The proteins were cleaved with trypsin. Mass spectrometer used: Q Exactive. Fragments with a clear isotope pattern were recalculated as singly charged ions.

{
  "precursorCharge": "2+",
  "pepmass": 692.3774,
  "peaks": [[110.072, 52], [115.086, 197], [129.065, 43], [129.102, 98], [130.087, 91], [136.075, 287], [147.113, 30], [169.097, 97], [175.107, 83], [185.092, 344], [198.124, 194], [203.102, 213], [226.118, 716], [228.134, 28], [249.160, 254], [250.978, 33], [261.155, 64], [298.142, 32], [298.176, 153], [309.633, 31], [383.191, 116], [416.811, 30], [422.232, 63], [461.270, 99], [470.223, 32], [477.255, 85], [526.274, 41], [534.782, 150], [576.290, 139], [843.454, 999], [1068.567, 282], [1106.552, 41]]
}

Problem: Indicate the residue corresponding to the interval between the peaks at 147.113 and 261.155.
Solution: Gap 114.042: asparagine (N), residue mass 114.043.

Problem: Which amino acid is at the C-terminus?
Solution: K = lysine.

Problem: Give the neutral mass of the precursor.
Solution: Applying (m/z − 1.00728) × 2 yields 1382.740 Da.

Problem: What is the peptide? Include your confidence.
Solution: TTIPQPAVDSINK (prob. 0.99)

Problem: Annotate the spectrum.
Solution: 147.113: y1 | 261.155: y2 | 461.270: y4 | 576.290: y5 | 843.454: y8 | 422.232: y8++ | 1068.567: y10 | 534.782: y10++ | 203.102: b2 | 129.102: y1-H2O | 130.087: y1-NH3 | 477.255: y9-H2O++ | 526.274: y10-NH3++ | 185.092: b2-H2O | 298.176: b3-H2O | 1106.552: b11-NH3 | 175.107: a2 | 169.097: int. PA | 198.124: int. PQ-CO | 226.118: int. PQ | 228.134: int. IN | 383.191: int. PAVD | 470.223: int. PAVDS

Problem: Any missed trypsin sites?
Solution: No.